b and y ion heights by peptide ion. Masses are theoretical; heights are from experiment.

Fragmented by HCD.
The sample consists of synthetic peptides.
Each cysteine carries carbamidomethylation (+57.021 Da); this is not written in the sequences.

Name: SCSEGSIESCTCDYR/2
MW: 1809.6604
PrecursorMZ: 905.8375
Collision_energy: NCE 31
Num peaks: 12
175.119 8 y_1
248.070 44 b_2
338.182 34 y_2
714.288 15 y_5
874.318 13 y_6
961.350 90 y_7
1090.393 100 y_8
1203.477 53 y_9
1290.509 32 y_10
1347.530 59 y_11
1476.573 11 y_12
1563.605 11 y_13

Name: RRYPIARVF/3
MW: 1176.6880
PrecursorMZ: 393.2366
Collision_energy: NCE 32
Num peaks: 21
157.108 38 b_2(2+)
166.086 33 y_1
238.640 14 b_3(2+)
265.155 6 y_2
287.166 3 b_4(2+)
313.210 9 b_2
343.708 13 b_5(2+)
351.719 10 y_6(2+)
379.227 13 b_6(2+)
421.256 10 y_3
433.250 2 y_7(2+)
457.278 3 b_7(2+)
476.273 2 b_3
492.293 100 y_4
511.301 4 y_8(2+)
573.326 1 b_4
605.377 32 y_5
686.410 1 b_5
702.430 37 y_6
757.447 1 b_6
865.493 7 y_7

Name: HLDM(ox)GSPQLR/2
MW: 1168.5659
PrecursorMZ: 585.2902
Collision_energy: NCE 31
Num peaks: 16
175.119 13 y_1
251.150 100 b_2
288.203 3 y_2
366.177 14 b_3
416.262 2 y_3
513.213 4 b_4
513.314 14 y_4
516.761 4 y_9(2+)
600.346 5 y_5
657.266 4 b_6
657.368 19 y_6
804.403 19 y_7
882.377 3 b_8
919.430 79 y_8
995.461 2 b_9
1032.514 29 y_9

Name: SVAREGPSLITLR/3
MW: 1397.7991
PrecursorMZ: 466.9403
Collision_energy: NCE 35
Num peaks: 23
175.119 26 y_1
187.108 14 b_2
251.671 2 y_4(2+)
258.145 2 b_3
288.203 9 y_2
349.185 2 b_7(2+)
389.251 42 y_3
392.701 1 b_8(2+)
502.335 44 y_4
543.289 1 b_5
556.309 1 b_11(2+)
571.338 3 y_10(2+)
600.310 16 b_6
606.857 100 y_11(2+)
615.419 11 y_5
656.391 5 y_12(2+)
697.363 2 b_7
702.451 9 y_6
784.395 17 b_8
799.504 1 y_7
856.525 2 y_8
897.479 10 b_9
985.568 2 y_9

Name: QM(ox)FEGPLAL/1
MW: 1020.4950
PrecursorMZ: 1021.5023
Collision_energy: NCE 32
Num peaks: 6
276.101 100 b_2
413.276 78 y_4
423.170 35 b_3
470.297 38 y_5
552.212 21 b_4
609.234 18 b_5

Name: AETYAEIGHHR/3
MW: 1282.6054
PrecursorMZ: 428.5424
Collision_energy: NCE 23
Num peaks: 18
175.119 3 y_1
201.087 27 b_2
225.122 1 y_3(2+)
253.633 1 y_4(2+)
302.135 3 b_3
310.175 3 y_5(2+)
312.178 3 y_2
374.696 3 y_6(2+)
410.215 20 y_7(2+)
449.237 1 y_3
465.198 2 b_4
491.746 24 y_8(2+)
506.258 7 y_4
542.270 100 y_9(2+)
606.791 11 y_10(2+)
619.342 3 y_5
748.385 2 y_6
819.422 4 y_7

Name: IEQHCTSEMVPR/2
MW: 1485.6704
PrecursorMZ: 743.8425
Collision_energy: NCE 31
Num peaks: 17
175.119 16 y_1
243.134 17 b_2
272.172 35 y_2
371.193 14 b_3
371.240 9 y_3
502.281 14 y_4
508.251 17 b_4
558.750 62 y_9(2+)
631.323 8 y_5
668.282 10 b_5
687.300 22 y_11(2+)
718.355 25 y_6
819.403 55 y_7
979.434 100 y_8
1116.492 64 y_9
1215.513 11 b_10
1244.551 9 y_10

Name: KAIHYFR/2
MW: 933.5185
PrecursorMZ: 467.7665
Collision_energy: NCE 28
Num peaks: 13
175.119 61 y_1
200.139 15 b_2
311.658 26 y_4(2+)
313.223 28 b_3
322.187 24 y_2
368.200 53 y_5(2+)
403.719 47 y_6(2+)
450.282 20 b_4
485.251 50 y_3
613.346 7 b_5
622.310 100 y_4
735.394 75 y_5
806.431 85 y_6